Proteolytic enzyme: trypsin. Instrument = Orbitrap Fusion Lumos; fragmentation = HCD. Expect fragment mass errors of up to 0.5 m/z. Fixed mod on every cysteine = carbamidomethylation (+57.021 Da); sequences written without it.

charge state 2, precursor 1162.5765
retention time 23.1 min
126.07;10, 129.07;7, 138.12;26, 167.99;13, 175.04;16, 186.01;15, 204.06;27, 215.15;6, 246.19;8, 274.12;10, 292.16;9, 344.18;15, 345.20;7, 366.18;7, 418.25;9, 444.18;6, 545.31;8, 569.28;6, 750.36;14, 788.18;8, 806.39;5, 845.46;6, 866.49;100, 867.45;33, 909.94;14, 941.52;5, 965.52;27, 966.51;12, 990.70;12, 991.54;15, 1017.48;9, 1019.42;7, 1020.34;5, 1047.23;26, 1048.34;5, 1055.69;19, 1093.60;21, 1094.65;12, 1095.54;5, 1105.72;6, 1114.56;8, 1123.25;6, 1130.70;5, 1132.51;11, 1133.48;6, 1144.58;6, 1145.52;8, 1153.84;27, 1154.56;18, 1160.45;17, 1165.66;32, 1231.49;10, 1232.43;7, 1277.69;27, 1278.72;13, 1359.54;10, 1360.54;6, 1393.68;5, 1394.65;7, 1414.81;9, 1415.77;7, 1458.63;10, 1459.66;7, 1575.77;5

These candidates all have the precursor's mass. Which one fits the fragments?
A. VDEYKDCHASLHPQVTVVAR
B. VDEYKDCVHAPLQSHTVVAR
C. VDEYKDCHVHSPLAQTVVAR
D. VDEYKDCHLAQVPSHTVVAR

Candidate D. Matched b and y fragment ions: 16 for A, 14 for B, 16 for C and 23 for D.

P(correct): 99%
Interpreted peaks:
- y1, 175.04
- b2, 215.15
- y2, 246.19
- b3, 344.18
- y3, 345.20
- y4, 444.18
- y5, 545.31
- b6, 750.36
- y14^2, 788.18
- y15^2, 845.46
- y8, 866.49
- y8 isotope, 867.45
- y16^2, 909.94
- y9, 965.52
- y9 isotope, 966.51
- b17^2 or y17^2, 990.70
- a8, 1019.42
- y18^2, 1055.69
- y10, 1093.60
- y10 isotope, 1094.65
- a9, 1132.51
- p-18^2, 1153.84
- p-17^2, 1154.56
- b9, 1160.45
- b10, 1231.49
- b10 isotope, 1232.43
- y12, 1277.69
- y12 isotope, 1278.72
- b11, 1359.54
- b11 isotope, 1360.54
- y13, 1414.81
- y13 isotope, 1415.77
- b12, 1458.63
- b12 isotope, 1459.66